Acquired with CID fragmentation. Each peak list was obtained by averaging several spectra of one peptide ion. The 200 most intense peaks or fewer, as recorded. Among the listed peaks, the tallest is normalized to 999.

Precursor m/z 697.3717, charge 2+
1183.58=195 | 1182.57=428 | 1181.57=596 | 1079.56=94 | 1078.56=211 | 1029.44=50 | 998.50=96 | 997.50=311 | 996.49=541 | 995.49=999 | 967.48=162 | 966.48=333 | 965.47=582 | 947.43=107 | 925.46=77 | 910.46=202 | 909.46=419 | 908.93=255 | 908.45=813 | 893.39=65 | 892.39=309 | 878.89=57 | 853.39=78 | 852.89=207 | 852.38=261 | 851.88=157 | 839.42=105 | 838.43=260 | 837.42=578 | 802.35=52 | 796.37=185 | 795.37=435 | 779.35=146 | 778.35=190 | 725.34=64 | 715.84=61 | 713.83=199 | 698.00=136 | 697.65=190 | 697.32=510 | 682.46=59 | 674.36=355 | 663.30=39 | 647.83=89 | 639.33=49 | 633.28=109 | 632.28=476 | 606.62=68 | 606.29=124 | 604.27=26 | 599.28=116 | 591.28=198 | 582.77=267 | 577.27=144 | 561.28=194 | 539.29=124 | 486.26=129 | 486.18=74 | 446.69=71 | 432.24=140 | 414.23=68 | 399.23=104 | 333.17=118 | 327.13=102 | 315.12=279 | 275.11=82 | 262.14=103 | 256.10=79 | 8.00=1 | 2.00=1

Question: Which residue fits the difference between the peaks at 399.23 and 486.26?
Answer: For a gap of 87.03, the match is serine (S), with residue mass 87.03.

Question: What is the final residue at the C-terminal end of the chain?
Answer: The residue is lysine (K).

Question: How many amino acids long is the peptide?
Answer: It has 12 residues.

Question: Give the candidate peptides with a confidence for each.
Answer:
1) VLWSAYLEVADK	very strong

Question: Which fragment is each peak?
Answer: y2 262.14; y3 333.17; b3 399.23; y4-H2O 414.23; y4 432.24; b4 486.26; b5-H2O 539.29; y5 561.28; y10-NH3²⁺ 582.77; y10²⁺ 591.28; y11-NH3²⁺ 639.33; y11²⁺ 647.83; y6 674.36; y7 837.42; y7 M+1 838.43; y7 M+2 839.42; y8 908.45; y8 M+1 909.46; y8 M+2 910.46; y9 995.49; y9 M+1 996.49; y9 M+2 997.50; y9 M+3 998.50; y10 1181.57; y10 M+1 1182.57; y10 M+2 1183.58